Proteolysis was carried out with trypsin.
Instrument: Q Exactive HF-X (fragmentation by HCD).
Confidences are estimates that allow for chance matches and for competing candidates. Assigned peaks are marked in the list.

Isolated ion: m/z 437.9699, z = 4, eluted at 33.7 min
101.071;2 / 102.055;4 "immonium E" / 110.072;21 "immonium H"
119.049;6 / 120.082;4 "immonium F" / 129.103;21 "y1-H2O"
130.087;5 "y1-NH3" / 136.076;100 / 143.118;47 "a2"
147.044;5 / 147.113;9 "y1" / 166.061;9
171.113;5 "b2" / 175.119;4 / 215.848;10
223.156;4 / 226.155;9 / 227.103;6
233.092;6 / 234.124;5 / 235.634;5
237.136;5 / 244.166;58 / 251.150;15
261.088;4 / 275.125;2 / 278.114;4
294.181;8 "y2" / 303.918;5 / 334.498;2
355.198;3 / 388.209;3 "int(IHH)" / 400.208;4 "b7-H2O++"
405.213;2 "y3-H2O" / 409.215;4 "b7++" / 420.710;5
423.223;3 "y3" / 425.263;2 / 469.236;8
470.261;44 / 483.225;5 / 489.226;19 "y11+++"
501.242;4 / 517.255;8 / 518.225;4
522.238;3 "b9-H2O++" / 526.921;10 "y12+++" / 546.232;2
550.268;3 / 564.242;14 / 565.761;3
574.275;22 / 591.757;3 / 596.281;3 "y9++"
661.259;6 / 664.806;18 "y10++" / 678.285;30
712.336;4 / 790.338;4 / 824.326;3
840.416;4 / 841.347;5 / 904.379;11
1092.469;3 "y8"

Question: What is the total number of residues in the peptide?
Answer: 14 residues long.

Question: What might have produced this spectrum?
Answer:
1) GIIHHVC(cam)DEHKEFK, probability 0.99

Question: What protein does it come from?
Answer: DEP domain-containing mTOR-interacting protein (Deptor, Q570Y9), residues 96 to 109 (other genes whose proteins hold it: 1).

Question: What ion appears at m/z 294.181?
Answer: The m/z 294.181 peak is y2, meaning the last 2 residues (FK), charge 1+.

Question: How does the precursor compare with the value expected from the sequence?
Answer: From the calculated m/z, 437.9689, an error of +2.3 ppm follows.

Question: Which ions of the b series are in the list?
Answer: b2 and b7.